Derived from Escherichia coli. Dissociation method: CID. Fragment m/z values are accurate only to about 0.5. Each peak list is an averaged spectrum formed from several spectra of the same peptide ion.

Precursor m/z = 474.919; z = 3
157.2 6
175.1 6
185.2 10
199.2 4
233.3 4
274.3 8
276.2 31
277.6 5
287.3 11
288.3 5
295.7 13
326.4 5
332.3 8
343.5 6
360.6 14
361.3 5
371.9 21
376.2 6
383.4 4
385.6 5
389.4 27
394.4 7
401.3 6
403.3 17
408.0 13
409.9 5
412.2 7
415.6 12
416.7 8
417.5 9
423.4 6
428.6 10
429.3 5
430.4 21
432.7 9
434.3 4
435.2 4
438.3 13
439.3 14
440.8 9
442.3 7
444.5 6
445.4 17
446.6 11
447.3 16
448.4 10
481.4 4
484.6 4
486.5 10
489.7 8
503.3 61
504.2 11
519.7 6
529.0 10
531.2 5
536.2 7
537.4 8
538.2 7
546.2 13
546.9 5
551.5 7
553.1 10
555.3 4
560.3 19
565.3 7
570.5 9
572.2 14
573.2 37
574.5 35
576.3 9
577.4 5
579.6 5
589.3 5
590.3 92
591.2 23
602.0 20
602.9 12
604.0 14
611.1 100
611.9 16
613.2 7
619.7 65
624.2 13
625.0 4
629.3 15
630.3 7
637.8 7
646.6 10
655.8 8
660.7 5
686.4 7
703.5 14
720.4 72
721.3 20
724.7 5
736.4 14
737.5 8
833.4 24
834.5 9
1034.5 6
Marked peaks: 175.1 y1 +R, 276.2 y2 +T, 389.4 y3 +L, 503.3 y4 +N, 590.3 y5 +S, 295.7 y5++, 703.5 y6 +L, 432.7 y7++ +C[Carbamidomethyl], 546.2 y9++ +LD, 619.7 y10++ +F, 185.2 b2 +LA, 332.3 b3 +F, 445.4 b4 +L, 560.3 b5 +D, 720.4 b6 +C[Carbamidomethyl], 360.6 b6++, 833.4 b7 +L, 417.5 b7++, 1034.5 b9 +SN, 574.5 b10++ +L, 537.4 y9-H2O++, 504.2 y4 13C, 591.2 y5 13C, 721.3 b6 13C, 834.5 b7 13C
Top hit: LAFLDC[Carbamidomethyl]LSNLTR
Conf.: confident
Other contenders: none found
Modifications: carbamidomethylation on C6 | Formula: C62H103N17O19S | Calculated monoisotopic mass: 1421.7337 Da | Bonds covered: 10 of 11 | From protein: Trehalose-6-phosphate synthase (otsA, P31677) | Residues: 192-203 | Taxon: Escherichia coli